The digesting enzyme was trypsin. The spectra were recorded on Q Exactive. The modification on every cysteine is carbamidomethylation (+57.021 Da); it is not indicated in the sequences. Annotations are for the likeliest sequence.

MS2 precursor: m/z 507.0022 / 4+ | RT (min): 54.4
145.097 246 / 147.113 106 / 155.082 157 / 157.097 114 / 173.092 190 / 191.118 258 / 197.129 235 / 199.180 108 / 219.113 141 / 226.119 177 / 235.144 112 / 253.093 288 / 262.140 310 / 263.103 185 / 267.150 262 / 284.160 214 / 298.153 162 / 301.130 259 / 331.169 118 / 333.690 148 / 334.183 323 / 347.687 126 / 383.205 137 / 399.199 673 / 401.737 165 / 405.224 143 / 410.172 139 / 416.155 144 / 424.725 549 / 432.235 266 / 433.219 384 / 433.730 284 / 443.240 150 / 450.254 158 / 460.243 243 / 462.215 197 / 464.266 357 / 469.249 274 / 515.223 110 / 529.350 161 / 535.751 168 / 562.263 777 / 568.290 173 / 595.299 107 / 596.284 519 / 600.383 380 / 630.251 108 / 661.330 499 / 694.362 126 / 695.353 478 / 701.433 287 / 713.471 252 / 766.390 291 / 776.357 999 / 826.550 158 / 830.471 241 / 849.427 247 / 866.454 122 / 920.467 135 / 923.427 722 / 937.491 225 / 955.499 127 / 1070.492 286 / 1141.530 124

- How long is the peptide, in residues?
  Length: 17 residues.

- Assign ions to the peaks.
  147.11 → y1 +K
262.14 → y2 +D
399.20 → y3 +H
562.26 → y4 +Y
661.33 → y5 +V
331.17 → y5^2
776.36 → y6 +D
923.43 → y7 +F
462.22 → y7^2
1070.49 → y8 +F
535.75 → y8^2
1141.53 → y9 +A
955.50 → b9
432.24 → b4-18
433.22 → b4-17
596.28 → b5-17
298.15 → b5-18^2
694.36 → b6-18
695.35 → b6-17
347.69 → b6-18^2
766.39 → b7-17
383.21 → b7-18^2
866.45 → b8-18
433.73 → b8-18^2
937.49 → b9-18
469.25 → b9-18^2
145.10 → internal-AT-28
155.08 → internal-AT-18
173.09 → internal-AT
191.12 → internal-AF-28
219.11 → internal-AF
253.09 → internal-HD
263.10 → internal-FD
301.13 → internal-HY
410.17 → internal-FFD
416.16 → internal-YHD
515.22 → internal-DVYH

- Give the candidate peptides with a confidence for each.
  QLAHYVATAFFDVYHDK (very high)

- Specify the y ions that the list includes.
  y1, y2, y3, y4, y5, y6, y7, y8 and y9.

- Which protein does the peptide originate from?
  Uncharacterized protein (GPY51_18695, A0A6L9JNE2), residues 33 to 49.